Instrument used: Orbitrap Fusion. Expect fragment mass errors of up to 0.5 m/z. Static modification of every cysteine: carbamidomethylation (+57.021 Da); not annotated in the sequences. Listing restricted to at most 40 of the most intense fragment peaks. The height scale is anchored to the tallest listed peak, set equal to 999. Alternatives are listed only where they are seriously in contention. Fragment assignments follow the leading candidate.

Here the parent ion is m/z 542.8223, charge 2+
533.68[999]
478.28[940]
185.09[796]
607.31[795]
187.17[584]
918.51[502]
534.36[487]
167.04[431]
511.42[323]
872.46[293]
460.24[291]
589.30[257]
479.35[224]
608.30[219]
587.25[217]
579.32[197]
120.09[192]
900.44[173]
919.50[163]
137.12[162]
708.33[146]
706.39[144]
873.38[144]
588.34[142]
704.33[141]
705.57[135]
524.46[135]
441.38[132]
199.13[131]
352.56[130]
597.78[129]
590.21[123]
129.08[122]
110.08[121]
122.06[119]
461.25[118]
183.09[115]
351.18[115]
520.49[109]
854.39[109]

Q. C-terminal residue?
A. R, arginine.

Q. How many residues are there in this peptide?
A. Number of residues: 9.

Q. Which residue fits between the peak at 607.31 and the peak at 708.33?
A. Observed difference: 101.02. Matching residue: threonine (T). Residue mass: 101.05.

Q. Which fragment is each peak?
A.
185.09 y1 +R[Label:13C(6)15N(4)]
478.28 y4 +PPV
607.31 y5 +E
708.33 y6 +T
918.51 y8 +PL
704.33 b6
900.44 b8 +PV
167.04 y1-H2O
579.32 a5
872.46 a8
589.30 b5-H2O or y5-H2O
533.68 prec-H2O 2+
479.35 y4 13C
608.30 y5 13C
919.50 y8 13C

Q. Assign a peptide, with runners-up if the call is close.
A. R[Label:13C(6)15N(4)]PLTEPPVR[Label:13C(6)15N(4)] 99%

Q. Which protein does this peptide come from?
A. UBX domain-containing protein 7 (UBXN7, O94888), residues 364 to 372.

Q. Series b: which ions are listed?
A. b6 and b8.

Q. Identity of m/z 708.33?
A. At m/z 708.33: y6, corresponding to the last 6 residues (TEPPVR), charge 1+.

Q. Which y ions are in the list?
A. y1, y4, y5, y6 and y8.